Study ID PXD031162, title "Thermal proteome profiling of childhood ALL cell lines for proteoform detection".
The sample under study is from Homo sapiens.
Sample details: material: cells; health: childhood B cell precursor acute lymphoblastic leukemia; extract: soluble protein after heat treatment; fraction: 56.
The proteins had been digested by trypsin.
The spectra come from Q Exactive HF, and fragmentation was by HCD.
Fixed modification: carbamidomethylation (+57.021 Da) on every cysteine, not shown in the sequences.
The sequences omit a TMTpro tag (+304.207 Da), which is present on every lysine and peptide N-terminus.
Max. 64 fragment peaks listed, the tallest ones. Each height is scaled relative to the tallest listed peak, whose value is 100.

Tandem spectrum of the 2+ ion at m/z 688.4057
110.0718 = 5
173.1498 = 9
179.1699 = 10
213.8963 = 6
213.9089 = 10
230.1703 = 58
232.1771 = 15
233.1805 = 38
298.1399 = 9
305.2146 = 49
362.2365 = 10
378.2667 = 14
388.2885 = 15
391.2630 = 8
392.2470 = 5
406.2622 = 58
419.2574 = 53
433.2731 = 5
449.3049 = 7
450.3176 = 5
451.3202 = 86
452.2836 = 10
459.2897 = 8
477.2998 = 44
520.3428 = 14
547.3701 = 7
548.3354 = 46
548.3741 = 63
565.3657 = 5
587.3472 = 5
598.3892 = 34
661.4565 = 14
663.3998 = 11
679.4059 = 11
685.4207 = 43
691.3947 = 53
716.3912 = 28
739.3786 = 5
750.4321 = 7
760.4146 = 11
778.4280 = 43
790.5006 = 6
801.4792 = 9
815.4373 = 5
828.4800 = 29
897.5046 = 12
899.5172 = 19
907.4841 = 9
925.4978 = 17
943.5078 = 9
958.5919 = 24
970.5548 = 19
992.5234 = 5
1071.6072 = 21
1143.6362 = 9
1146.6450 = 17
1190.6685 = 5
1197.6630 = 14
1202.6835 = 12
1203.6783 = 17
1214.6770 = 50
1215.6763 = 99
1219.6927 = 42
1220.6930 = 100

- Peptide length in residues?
  7 amino acid residues.

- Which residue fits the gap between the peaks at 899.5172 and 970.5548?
  Subtraction gives 71.0376, which matches the residue mass of alanine (A) (71.0371).

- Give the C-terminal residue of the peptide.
  Lysine, written K.

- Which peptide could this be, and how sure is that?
  #1 TAAE[+14.0157]SFK (90%)

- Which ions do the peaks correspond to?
    451.3202 y1
  598.3892 y2
  685.4207 y3
  828.4800 y4
  899.5172 y5
  970.5548 y6
  406.2622 b1
  477.2998 b2
  548.3354 b3
  691.3947 b4
  778.4280 b5
  925.4978 b6
  459.2897 b2-H2O
  760.4146 b5-H2O
  907.4841 b6-H2O
  378.2667 a1
  449.3049 a2
  520.3428 a3
  663.3998 a4
  750.4321 a5
  897.5046 a6
  679.4059 p-H2O 2+
  305.2146 tag ion

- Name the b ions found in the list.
  b1, b2, b3, b4, b5 and b6.